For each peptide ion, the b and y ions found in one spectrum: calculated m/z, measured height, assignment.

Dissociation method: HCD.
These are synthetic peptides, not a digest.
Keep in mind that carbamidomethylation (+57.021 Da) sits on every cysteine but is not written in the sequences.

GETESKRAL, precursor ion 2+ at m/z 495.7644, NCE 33
132.102 25 y1
187.071 48 b2
287.687 7 y5^2+
288.119 19 b3
352.208 7 y6^2+
359.240 11 y3
394.698 8 b7^2+
402.732 55 y7^2+
430.217 14 b8^2+
467.254 11 y8^2+
487.335 22 y4
574.367 100 y5
703.410 58 y6
804.457 89 y7

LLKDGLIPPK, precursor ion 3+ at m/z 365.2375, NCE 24
147.113 5 y1
171.113 12 y3^2+
227.175 2 b2
227.655 2 y4^2+
244.166 24 y2
284.197 1 y5^2+
320.705 2 b6^2+
341.218 100 y3
377.247 1 b7^2+
434.269 10 y8^2+
454.302 7 y4
470.297 1 b4
490.811 12 y9^2+
527.319 9 b5
624.408 2 y6
640.403 53 b6
739.435 5 y7
753.487 2 b7
867.530 1 y8

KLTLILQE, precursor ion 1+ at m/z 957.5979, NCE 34
242.186 24 b2
276.119 23 y2
343.234 22 b3
389.203 14 y3
456.318 71 b4
502.287 4 y4
569.402 100 b5
682.486 54 b6
810.545 21 b7

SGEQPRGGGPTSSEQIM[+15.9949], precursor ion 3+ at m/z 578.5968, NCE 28
145.061 4 b2
166.053 100 y1
274.103 9 b3
279.137 29 y2
402.162 11 b4
462.220 2 b10^2+
512.744 6 b11^2+
556.260 4 b12^2+
599.776 5 b13^2+
664.297 15 b14^2+
666.814 6 y13^2+
712.337 3 b7
728.327 27 b15^2+
769.359 3 b8
784.869 9 b16^2+
826.380 6 b9
1024.481 6 b11
1111.513 5 b12
1327.587 5 b14

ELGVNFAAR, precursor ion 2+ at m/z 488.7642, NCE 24
175.119 5 y1
243.134 13 b2
246.156 10 y2
289.656 4 y5^2+
300.155 6 b3
317.193 23 y3
339.190 4 y6^2+
367.701 4 y7^2+
399.224 2 b4
424.243 5 y8^2+
464.262 32 y4
513.267 1 b5
578.305 100 y5
660.335 1 b6
677.373 7 y6
731.372 1 b7
734.394 65 y7
802.409 1 b8
847.478 1 y8